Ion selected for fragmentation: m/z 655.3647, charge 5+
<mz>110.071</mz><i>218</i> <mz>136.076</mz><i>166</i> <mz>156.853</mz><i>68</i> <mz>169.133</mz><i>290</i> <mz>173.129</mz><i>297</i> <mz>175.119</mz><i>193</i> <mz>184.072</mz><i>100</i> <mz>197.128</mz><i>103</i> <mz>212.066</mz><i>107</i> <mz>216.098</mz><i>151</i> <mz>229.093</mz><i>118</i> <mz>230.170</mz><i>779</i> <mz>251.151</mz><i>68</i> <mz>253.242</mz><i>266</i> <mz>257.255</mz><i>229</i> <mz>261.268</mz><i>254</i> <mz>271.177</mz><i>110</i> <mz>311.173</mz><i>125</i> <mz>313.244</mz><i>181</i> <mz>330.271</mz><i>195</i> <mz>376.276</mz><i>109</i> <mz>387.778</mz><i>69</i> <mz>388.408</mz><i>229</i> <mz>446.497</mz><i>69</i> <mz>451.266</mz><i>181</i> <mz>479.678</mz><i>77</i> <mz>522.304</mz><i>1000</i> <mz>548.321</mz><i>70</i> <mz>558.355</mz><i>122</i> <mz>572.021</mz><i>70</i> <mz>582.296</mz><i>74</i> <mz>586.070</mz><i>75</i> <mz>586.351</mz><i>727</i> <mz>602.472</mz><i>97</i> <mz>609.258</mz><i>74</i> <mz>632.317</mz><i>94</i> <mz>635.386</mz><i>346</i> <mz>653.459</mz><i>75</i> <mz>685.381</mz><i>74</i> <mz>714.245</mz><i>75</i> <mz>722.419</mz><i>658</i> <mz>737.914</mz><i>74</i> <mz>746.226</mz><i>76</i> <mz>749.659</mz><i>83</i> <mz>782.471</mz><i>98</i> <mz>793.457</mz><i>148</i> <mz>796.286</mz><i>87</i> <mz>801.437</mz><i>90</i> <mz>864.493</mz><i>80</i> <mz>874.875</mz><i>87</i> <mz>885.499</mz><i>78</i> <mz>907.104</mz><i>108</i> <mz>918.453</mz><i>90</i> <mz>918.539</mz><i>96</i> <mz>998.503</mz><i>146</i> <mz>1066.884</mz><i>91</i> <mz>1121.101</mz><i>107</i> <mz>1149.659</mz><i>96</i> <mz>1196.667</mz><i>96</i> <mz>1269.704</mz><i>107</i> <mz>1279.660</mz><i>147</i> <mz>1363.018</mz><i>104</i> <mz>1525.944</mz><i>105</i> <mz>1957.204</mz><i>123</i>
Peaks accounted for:
110.071 Imm-H
136.076 Imm-Y
169.133 internal PV-CO
175.119 y1
197.128 internal PV
212.066 b2-NH3
216.098 internal NT
229.093 b2
230.170 whole tag
251.151 internal HL
271.177 y2-NH3
311.173 internal PVN
451.266 y3
522.304 y4
558.355 a3
586.351 b3
635.386 y5
722.419 y6
782.471 b5
793.457 y7
864.493 y8
Ranking:
  NNK[+229.1629]PVNTSILTPHVHLLGEDAASIAYIR	90%
Formula: C143[13C]4H239N40[15N]O43 | Calculated mass: 3271.7880 Da | Taxon: Mytilus galloprovincialis | Neutral mass: 3271.787 Da | Order not shown by the fragments: P4-V5, N6-D20, Y26-I27

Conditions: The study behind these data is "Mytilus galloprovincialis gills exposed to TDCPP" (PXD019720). Sample: Mytilus galloprovincialis. Recorded for this sample: run type: fraction series; material: gills; mixed conditions: control, solvent control (acetone) and TDCPP 10 µg/L at 7 and 28 days; extract: high pH reversed-phase peptide fraction; fraction: fraction 7. Digest: trypsin. Run on LTQ Orbitrap Elite.